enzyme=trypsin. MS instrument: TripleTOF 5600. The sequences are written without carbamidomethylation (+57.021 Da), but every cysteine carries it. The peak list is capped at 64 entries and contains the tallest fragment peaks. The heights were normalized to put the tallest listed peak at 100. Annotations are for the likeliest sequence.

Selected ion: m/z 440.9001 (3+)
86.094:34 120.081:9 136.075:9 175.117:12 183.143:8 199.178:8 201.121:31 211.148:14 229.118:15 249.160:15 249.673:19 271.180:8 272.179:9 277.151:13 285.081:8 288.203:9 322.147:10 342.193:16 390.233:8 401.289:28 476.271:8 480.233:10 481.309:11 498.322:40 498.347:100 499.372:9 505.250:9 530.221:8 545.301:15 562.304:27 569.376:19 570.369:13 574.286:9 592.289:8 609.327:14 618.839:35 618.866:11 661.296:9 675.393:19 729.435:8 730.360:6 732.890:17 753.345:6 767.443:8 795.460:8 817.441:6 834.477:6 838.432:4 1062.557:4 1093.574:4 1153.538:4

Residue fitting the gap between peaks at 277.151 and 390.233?
Gap of 113.082 observed, consistent with residue mass 113.084 for leucine or isoleucine (L/I).

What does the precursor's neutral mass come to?
Using (m/z − 1.00728) × 3, the mass is 1319.678 Da.

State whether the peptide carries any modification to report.
No modification to report.

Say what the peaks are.
175.12 y1 +R
288.20 y2 +L
401.29 y3 +L
498.35 y4 +P
249.67 y4++
569.38 y5 +A
277.15 b2 +YL
390.23 b3 +L
592.29 b5 +DS
271.18 y2-NH3
481.31 y4-NH3
574.29 b5-H2O
249.16 a2
201.12 int. LD-CO
229.12 int. LD
86.09 immonium L/I
136.08 immonium Y

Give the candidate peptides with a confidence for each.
{"YLLDSCAPLLR": "confident"}

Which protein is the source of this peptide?
Stalled ribosome sensor GCN1 (GCN1, Q92616), residues 241 to 251.